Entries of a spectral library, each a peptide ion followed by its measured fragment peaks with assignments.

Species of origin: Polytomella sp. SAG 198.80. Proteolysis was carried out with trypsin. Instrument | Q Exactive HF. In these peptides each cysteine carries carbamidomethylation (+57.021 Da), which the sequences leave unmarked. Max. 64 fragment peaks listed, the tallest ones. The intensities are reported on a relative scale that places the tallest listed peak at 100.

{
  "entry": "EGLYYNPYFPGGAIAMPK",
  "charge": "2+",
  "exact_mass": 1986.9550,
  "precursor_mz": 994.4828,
  "peaks": {"136.076": [7, "imm. Y"], "187.071": [3, "b2"], "244.165": [6, "y2"], "261.123": [4, "internal-PY"], "283.140": [5, "internal-PGGA"], "300.155": [11, "b3"], "352.149": 3, "375.187": 8, "396.224": [9, "internal-PGGAI"], "399.167": 3, "408.191": [3, "internal-PYF"], "417.213": 3, "418.195": 7, "435.222": [5, "a4"], "439.267": 4, "443.286": 3, "445.211": [7, "b4-H2O"], "446.252": 3, "463.217": [3, "b4"], "467.260": [20, "internal-PGGAIA"], "485.216": 4, "515.212": 4, "522.304": 4, "527.248": 3, "532.241": 3, "559.328": [3, "y5"], "560.236": 4, "570.306": 6, "586.340": 3, "598.297": 30, "614.329": 3, "626.309": 6, "641.297": 3, "662.327": 3, "667.284": 3, "690.322": 13, "695.309": 3, "704.288": 5, "723.305": [7, "b6-NH3"], "739.379": 9, "745.357": 6, "759.388": 4, "774.427": 7, "790.400": 5, "799.371": 4, "803.399": 6, "841.460": [97, "y9"], "846.426": 4, "858.412": 3, "874.439": 19, "909.435": 4, "929.471": 32, "942.514": 23, "971.478": 9, "977.491": 8, "988.520": [35, "y10"], "1005.483": 28, "1045.479": 10, "1056.570": 15, "1151.592": [15, "y11"], "1189.594": 10, "1192.563": 17, "1248.642": [100, "y12"], "1362.678": [30, "y13"]}
}
Match confidence: 0.99

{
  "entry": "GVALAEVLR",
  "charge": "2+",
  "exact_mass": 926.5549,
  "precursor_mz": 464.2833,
  "peaks": {"110.071": 2, "115.086": 1, "120.080": 10, "129.102": [10, "a2"], "130.086": 1, "136.075": 4, "147.113": 2, "158.091": [3, "y1-NH3"], "173.127": 3, "175.118": [16, "y1"], "183.111": 2, "197.128": 2, "217.135": 2, "228.133": [5, "b3"], "233.164": 2, "245.128": 1, "246.153": 1, "249.158": 1, "255.144": 10, "258.143": 1, "261.158": 2, "265.154": 2, "270.144": 15, "272.171": 7, "281.111": 2, "282.180": 2, "292.165": 2, "298.138": 8, "300.154": [1, "internal-AEV"], "322.129": 2, "325.149": 4, "335.682": 2, "351.202": 4, "357.246": 2, "360.027": 4, "361.179": 2, "369.211": 19, "371.220": 2, "385.208": [3, "internal-ALAE"], "387.269": [5, "y3"], "396.184": 6, "399.659": 3, "402.213": 7, "404.225": 3, "414.271": 4, "416.295": 2, "419.235": 15, "455.193": 2, "469.167": 2, "472.324": 2, "498.344": 3, "516.311": [19, "y4"], "532.322": 100, "536.734": 3, "545.338": 10, "557.242": 5, "557.348": 3, "587.346": [67, "y5"], "631.390": 39, "660.368": 15, "700.434": [33, "y6"], "771.468": [67, "y7"], "807.431": 42, "906.501": 10}
}
Match confidence: 0.99

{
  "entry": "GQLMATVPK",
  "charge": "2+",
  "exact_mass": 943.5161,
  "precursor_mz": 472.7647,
  "peaks": {"110.072": 7, "120.081": 17, "129.066": 6, "129.102": [16, "y1-H2O"], "130.086": [5, "y1-NH3"], "136.076": 25, "147.113": [12, "y1"], "152.034": 5, "157.133": 5, "158.092": [5, "a2"], "169.061": [20, "b2-NH3"], "173.128": 7, "175.119": 23, "186.087": [39, "b2"], "197.128": 6, "201.123": 7, "226.155": [11, "y2-H2O"], "227.102": 8, "233.129": 12, "244.166": [84, "y2"], "245.132": 5, "249.160": [12, "y5-H2O++"], "254.149": 11, "272.171": 6, "286.121": [11, "internal-MAT-H2O"], "299.172": [8, "b3"], "302.135": 15, "304.132": [7, "internal-MAT"], "310.176": 5, "316.168": [5, "internal-LMA"], "342.177": 6, "343.233": [7, "y3"], "356.166": 7, "359.204": 7, "371.236": 7, "373.175": 7, "380.713": 6, "385.190": 7, "389.181": 7, "392.171": 10, "399.206": 21, "417.214": [8, "internal-LMAT"], "438.195": 7, "443.203": 8, "444.287": [8, "y4"], "446.715": 14, "488.246": 8, "499.298": 34, "505.259": 6, "510.237": 5, "515.321": [40, "y5"], "587.314": 18, "633.310": 15, "644.369": 12, "646.358": [62, "y6"], "659.367": 9, "662.365": 74, "718.352": 59, "729.435": 23, "745.453": 15, "748.338": 50, "759.425": 100, "829.371": 12, "847.391": 58}
}
Match confidence: 0.99